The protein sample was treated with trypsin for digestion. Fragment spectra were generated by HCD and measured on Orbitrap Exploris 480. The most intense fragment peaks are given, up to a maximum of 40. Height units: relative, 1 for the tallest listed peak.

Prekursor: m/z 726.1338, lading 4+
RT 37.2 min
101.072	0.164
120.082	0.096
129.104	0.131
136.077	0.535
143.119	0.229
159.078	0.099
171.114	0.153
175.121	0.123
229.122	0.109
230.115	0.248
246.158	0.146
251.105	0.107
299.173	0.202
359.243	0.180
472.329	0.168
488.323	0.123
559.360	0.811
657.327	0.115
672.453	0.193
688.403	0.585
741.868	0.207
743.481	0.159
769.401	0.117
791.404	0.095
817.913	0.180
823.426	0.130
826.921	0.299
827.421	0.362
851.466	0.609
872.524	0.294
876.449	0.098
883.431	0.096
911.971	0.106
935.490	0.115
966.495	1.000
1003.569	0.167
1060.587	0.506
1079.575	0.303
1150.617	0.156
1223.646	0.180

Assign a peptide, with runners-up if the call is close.
AVQTGGPSGGALANKDLDVAIDYESLIAR
Est. probability: 99%

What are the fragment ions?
{"y1": 175.121, "y2": 246.158, "y3": 359.243, "y4": 472.329, "y5": 559.360, "y6": 688.403, "y7": 851.466, "y8": 966.495, "y9": 1079.575, "y10": 1150.617, "b2": 171.114, "b3": 299.173, "b11": 883.431, "b17^2+": 769.401, "b18^2+": 826.921, "b19^2+": 876.449, "b20^2+": 911.971, "b18-18^2+": 817.913, "a2": 143.119, "int(DL)": 229.122, "immonium Q": 101.072, "immonium Y": 136.077, "b18^2+ M+1": 827.421}
Looks chimeric with: TGAYGMEALALSLR, 2+, precursor 726.88. Ions: b2 159.078, b3 230.115, y4 488.323, y7 743.481, y8 872.524, y9 1003.569, y10 1060.587, y11 1223.646